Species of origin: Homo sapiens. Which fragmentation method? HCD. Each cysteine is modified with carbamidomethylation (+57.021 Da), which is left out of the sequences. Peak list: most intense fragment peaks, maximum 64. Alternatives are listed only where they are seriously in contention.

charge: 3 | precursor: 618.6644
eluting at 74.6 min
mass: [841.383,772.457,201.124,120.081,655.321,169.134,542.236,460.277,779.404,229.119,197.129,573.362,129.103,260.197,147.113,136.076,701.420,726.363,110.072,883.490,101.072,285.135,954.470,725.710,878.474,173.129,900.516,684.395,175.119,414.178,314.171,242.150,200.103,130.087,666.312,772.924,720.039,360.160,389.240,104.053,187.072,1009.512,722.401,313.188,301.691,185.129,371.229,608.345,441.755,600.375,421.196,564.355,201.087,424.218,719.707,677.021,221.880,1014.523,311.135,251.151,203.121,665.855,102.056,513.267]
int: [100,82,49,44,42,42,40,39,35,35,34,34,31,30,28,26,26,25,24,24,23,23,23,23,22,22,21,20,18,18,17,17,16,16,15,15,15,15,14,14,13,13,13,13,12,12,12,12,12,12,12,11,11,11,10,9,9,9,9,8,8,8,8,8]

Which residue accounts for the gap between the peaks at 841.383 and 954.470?
The match is leucine or isoleucine (L/I): gap 113.087, residue mass 113.084.

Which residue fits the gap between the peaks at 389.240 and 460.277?
Difference 71.037, in line with alanine (A) (residue mass 71.037).

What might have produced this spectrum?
{"FHEQIADLQAQIAELK": 0.99}

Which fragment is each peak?
841.383 b7 | 772.457 y7 | 201.124 int(DL-CO) | 120.081 imm. F | 655.321 b5 | 542.236 b4 | 460.277 y4 | 229.119 int(DL) | 573.362 y5 | 129.103 y1-H2O | 260.197 y2 | 147.113 y1 | 701.420 y6 | 726.363 b6 | 110.072 imm. H | 883.490 y8-NH3 | 101.072 imm. Q | 285.135 b2 | 954.470 b8 | 900.516 y8 | 684.395 y6-NH3 | 414.178 b3 | 314.171 int(IAE) | 242.150 int(QI) | 200.103 int(QA) | 130.087 y1-NH3 | 389.240 y3 | 187.072 int(AD) | 313.188 int(QIA) | 185.129 int(IA) | 371.229 y3-H2O | 441.755 y8-H2O++ | 421.196 b7++ | 201.087 int(AE) | 102.056 imm. E